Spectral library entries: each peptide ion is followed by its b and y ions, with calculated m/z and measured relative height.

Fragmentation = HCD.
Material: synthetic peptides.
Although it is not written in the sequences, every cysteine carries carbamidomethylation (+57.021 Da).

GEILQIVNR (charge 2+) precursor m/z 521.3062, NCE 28
```
175.119:7 y(1)+
187.071:38 b(2)+
289.162:20 y(2)+
300.155:81 b(3)+
315.190:5 y(5)++
371.732:13 y(6)++
388.230:44 y(3)+
413.239:16 b(4)+
428.274:10 y(7)++
492.795:1 y(8)++
501.314:62 y(4)+
541.298:6 b(5)+
629.373:100 y(5)+
654.382:4 b(6)+
742.457:66 y(6)+
753.451:1 b(7)+
855.541:15 y(7)+
867.493:1 b(8)+
```

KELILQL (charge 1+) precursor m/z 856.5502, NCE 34
```
132.102:1 y(1)+
258.145:44 b(2)+
260.160:17 y(2)+
371.229:90 b(3)+
373.245:10 y(3)+
484.313:100 b(4)+
486.329:3 y(4)+
597.397:50 b(5)+
599.413:2 y(5)+
725.456:19 b(6)+
```

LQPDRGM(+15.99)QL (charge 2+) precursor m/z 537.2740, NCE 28
```
132.102:1 y(1)+
242.150:30 b(2)+
260.160:1 y(2)+
407.697:1 b(7)++
416.703:28 y(7)++
471.727:4 b(8)++
610.331:1 b(5)+
620.318:1 y(5)+
735.345:1 y(6)+
814.388:3 b(7)+
832.398:100 y(7)+
942.446:1 b(8)+
960.457:1 y(8)+
```

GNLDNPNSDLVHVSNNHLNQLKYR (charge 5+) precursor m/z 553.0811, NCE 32
```
172.072:100 b(2)+
175.119:12 y(1)+
285.156:16 b(3)+
338.182:14 y(2)+
357.873:4 y(8)+++
400.183:8 b(4)+
411.235:7 y(6)++
462.913:5 y(11)+++
466.277:19 y(3)+
467.777:16 y(7)++
495.936:6 y(12)+++
514.226:6 b(5)+
536.307:18 y(8)++
541.622:81 y(13)+++
574.645:16 y(14)+++
579.361:13 y(4)+
593.328:6 y(9)++
612.339:17 y(15)+++
650.349:9 y(10)++
650.682:14 y(16)+++
679.692:45 y(17)+++
693.865:69 y(11)++
707.420:14 y(5)+
717.707:48 y(18)+++
743.400:53 y(12)++
750.058:50 y(19)+++
811.929:57 y(13)++
821.463:53 y(6)+
861.463:15 y(14)++
918.005:7 y(15)++
934.547:17 y(7)+
975.519:6 y(16)++
1019.035:9 y(17)++
1071.606:3 y(8)+
1076.056:4 y(18)++
1386.724:4 y(11)+
```

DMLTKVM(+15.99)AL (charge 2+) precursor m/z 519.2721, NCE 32
```
132.102:100 y(1)+
203.139:37 y(2)+
247.075:48 b(2)+
449.243:14 y(4)+
577.338:19 y(5)+
678.385:54 y(6)+
791.470:51 y(7)+
906.442:20 b(8)+
```

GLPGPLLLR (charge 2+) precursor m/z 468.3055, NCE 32
```
171.113:7 b(2)+
175.119:9 y(1)+
268.166:3 b(3)+
288.203:3 y(2)+
306.216:51 y(5)++
334.726:3 y(6)++
383.253:100 y(7)++
401.287:12 y(3)+
514.371:7 y(4)+
611.424:37 y(5)+
668.445:67 y(6)+
765.498:48 y(7)+
```

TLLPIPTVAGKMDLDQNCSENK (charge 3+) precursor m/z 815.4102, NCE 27
```
147.113:2 y(1)+
215.139:50 b(2)+
261.156:4 y(2)+
328.223:9 b(3)+
425.276:4 b(4)+
477.230:2 y(4)+
538.360:2 b(5)+
637.261:2 y(5)+
751.304:2 y(6)+
769.832:4 y(13)++
805.351:5 y(14)++
854.885:6 y(15)++
879.362:5 y(7)+
905.409:4 y(16)++
953.935:100 y(17)++
994.389:3 y(8)+
1010.477:6 y(18)++
1059.004:60 y(19)++
1107.474:4 y(9)+
1115.546:10 y(20)++
1222.500:3 y(10)+
1353.541:5 y(11)+
1481.636:2 y(12)+
1538.657:3 y(13)+
1609.694:5 y(14)+
```

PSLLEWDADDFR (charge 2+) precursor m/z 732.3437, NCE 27
```
175.119:17 y(1)+
185.092:39 b(2)+
298.176:71 b(3)+
322.187:67 y(2)+
411.260:37 b(4)+
437.214:16 y(3)+
540.303:47 b(5)+
623.278:32 y(5)+
726.382:32 b(6)+
738.305:43 y(6)+
841.409:13 b(7)+
924.385:97 y(7)+
1053.427:100 y(8)+
1142.500:17 b(10)+
1166.511:55 y(9)+
1279.595:38 y(10)+
1366.627:23 y(11)+
```

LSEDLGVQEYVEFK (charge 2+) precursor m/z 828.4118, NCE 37
```
147.113:49 y(1)+
201.123:100 b(2)+
294.181:96 y(2)+
330.166:11 b(3)+
423.224:54 y(3)+
445.193:51 b(4)+
522.292:51 y(4)+
685.356:49 y(5)+
814.398:27 y(6)+
942.457:34 y(7)+
1041.525:18 y(8)+
1098.547:53 y(9)+
1211.631:9 y(10)+
1326.658:7 y(11)+
1455.700:5 y(12)+
```

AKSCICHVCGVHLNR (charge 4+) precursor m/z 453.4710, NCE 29
```
175.119:9 y(1)+
200.139:13 b(2)+
270.156:24 y(4)++
289.162:11 y(2)+
348.201:3 y(6)++
364.522:2 y(9)+++
402.246:32 y(3)+
417.866:6 y(10)+++
428.216:15 y(7)++
429.191:2 b(7)++
455.561:8 y(11)+++
477.751:19 y(8)++
508.904:23 y(12)+++
537.915:100 y(13)+++
539.305:25 y(4)+
546.280:34 y(9)++
580.613:12 y(14)+++
587.252:3 b(10)++
626.295:46 y(10)++
636.786:3 b(11)++
682.837:38 y(11)++
695.395:13 y(6)+
720.317:2 b(6)+
762.853:3 y(12)++
806.369:2 y(13)++
855.425:20 y(7)+
954.494:8 y(8)+
```

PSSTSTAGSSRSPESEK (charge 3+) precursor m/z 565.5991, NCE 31
```
147.113:10 y(1)+
185.092:16 b(2)+
272.124:2 b(3)+
363.187:5 y(3)+
373.172:3 b(4)+
532.254:6 y(10)++
567.773:6 y(11)++
618.297:4 y(12)++
661.813:21 y(13)++
712.337:20 y(14)++
755.853:80 y(15)++
799.369:100 y(16)++
1235.586:3 y(12)+
```

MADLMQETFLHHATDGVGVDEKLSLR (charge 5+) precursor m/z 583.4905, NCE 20
```
175.119:2 y(1)+
203.085:56 b(2)+
318.112:28 b(3)+
373.232:59 y(6)++
375.235:4 y(3)+
430.745:4 y(7)++
431.196:31 b(4)+
488.319:6 y(4)+
508.790:13 y(9)++
542.918:8 b(14)+++
562.236:26 b(5)+
586.835:21 y(11)++
616.331:29 y(17)+++
644.349:20 y(12)++
665.353:71 y(18)+++
690.295:16 b(6)+
694.873:16 y(13)++
699.036:97 y(19)+++
723.663:15 b(20)+++
727.831:4 b(12)++
730.391:9 y(14)++
742.050:100 y(20)+++
784.736:37 y(21)+++
798.921:6 y(15)++
819.338:6 b(7)+
828.416:24 y(22)+++
860.484:5 y(7)+
866.111:3 y(23)+++
977.943:5 b(18)++
```